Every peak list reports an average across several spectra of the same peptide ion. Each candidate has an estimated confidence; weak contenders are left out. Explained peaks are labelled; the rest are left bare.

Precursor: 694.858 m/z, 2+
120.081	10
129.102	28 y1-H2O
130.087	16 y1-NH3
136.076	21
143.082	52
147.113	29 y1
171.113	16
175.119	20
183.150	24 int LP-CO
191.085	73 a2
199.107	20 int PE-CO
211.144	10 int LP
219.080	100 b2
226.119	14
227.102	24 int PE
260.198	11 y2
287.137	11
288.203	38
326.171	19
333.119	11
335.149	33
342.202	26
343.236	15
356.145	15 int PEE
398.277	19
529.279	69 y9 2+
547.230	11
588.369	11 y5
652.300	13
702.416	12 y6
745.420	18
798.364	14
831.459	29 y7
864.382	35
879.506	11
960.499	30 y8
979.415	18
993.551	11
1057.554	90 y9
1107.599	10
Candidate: SMLPEENSLQIK (secure, 99%)
Explained intensity: 57%; Cleavages seen: 8 of 11; Order not fixed by the main ion series: S1-M2, S8-Q10

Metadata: The sample was obtained from Escherichia coli. The peptide ions were fragmented by HCD.